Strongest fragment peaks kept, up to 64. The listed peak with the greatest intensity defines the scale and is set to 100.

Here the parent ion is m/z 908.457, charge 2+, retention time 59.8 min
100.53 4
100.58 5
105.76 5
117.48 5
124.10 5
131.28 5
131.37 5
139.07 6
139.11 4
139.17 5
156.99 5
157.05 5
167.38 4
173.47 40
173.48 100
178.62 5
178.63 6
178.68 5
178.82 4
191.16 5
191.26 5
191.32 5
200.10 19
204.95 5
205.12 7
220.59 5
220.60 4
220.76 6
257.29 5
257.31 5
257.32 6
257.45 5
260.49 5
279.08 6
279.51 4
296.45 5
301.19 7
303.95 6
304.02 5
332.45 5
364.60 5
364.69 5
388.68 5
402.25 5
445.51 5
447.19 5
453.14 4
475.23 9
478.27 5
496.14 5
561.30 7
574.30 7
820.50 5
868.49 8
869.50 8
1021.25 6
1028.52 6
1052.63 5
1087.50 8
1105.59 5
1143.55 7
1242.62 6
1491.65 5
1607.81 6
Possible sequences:
#1 (+57.02)-AAFQVVDC(+57.02)PPLTQQGK [outside chance]
Neutral mass: 1814.899 Da
Assignments: 561.30 [y5], 868.49 [y8], 1028.52 [y9], 1143.55 [y10], 1242.62 [y11], 200.10 [b2], 475.23 [b4], 574.30 [b5], 869.50 [y8 13C]

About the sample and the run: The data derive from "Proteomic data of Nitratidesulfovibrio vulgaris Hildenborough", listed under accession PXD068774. The sample comes from Nitratidesulfovibrio vulgaris str. Hildenborough. Enzymatic digestion was performed using trypsin. Acquisition: HCD on Orbitrap Fusion.